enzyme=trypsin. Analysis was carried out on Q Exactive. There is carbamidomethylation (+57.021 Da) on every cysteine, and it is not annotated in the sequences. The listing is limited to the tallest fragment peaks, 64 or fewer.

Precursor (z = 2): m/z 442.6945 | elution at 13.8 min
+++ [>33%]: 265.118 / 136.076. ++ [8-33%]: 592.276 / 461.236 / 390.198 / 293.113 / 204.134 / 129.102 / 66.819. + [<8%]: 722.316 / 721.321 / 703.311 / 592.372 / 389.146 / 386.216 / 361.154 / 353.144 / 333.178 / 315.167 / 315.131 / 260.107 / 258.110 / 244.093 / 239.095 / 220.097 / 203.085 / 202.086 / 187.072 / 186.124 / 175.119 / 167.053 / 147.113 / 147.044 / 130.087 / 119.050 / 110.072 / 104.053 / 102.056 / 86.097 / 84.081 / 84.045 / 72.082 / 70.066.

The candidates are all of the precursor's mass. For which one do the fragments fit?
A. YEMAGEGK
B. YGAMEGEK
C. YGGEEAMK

Option A. Looking at matched b and y ions, we get 8 for A, 3 for B and 2 for C.

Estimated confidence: confident
Matched peaks:
136.076 Y immonium
265.118 a2
592.276 y6
204.134 y2
293.113 b2
461.236 y5
390.198 y4
129.102 y1-18
721.321 y7
84.081 K-17 immonium
102.056 E immonium
104.053 M immonium
187.072 int(GE)
147.113 y1
703.311 y7-18
333.178 y3
186.124 y2-18
244.093 int(GEG)
258.110 int(AGE)
84.045 E-18 immonium
203.085 int(MA)
260.107 int(MAG)
315.167 y3-18
130.087 y1-17
389.146 int(EMAG)
315.131 int(AGEG)